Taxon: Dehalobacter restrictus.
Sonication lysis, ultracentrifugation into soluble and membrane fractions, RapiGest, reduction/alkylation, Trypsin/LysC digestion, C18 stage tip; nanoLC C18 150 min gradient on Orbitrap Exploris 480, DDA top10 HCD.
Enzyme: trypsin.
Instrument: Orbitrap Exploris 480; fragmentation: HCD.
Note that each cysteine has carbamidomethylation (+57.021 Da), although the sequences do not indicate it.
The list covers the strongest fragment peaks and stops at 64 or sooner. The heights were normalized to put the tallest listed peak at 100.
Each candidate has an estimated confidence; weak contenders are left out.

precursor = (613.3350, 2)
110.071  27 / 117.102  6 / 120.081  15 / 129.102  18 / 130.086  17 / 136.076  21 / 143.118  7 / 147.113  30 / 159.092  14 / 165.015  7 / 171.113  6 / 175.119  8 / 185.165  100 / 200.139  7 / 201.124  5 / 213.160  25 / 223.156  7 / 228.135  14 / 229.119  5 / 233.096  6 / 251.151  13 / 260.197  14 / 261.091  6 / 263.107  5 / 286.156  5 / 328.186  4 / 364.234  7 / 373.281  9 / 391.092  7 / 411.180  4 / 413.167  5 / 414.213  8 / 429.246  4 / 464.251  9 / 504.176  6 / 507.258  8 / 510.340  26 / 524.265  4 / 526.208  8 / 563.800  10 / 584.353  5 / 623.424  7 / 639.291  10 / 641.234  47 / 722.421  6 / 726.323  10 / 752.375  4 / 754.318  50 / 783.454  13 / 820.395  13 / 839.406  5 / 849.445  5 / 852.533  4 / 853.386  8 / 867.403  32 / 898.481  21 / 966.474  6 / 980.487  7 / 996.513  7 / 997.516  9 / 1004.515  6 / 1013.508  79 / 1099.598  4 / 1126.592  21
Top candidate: VLDDCIHIIK
Reliability: almost certain, 99%
Modifications: only the fixed ones
Chemical formula: C54H92N14O16S
Calculated monoisotopic mass: 1224.6536 Da
Precursor error: +1.5 ppm
Share of listed intensity explained: 58%
Bonds covered: 9 of 9
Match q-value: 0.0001
Measured neutral mass: 1224.655 Da
Residues the ladder does not order: none
Peak assignments:
- y1, 147.113
- y2, 260.197
- y3, 373.281
- y4, 510.340
- y5, 623.424
- y6, 783.454
- y7, 898.481
- y8, 1013.508
- y8²⁺, 507.258
- y9, 1126.592
- y9²⁺, 563.800
- b2, 213.160
- b3, 328.186
- b7, 853.386
- b8, 966.474
- y1-H2O, 129.102
- y1-NH3, 130.086
- a2, 185.165
- internal LD-CO, 201.124
- internal IH-CO, 223.156
- internal LD, 229.119
- internal IH, 251.151
- internal IHI, 364.234
- internal DDC, 391.092
- internal CIH, 411.180
- internal LDDC, 504.176
- internal CIHI, 524.265
- internal DCIH, 526.208
- immonium H, 110.071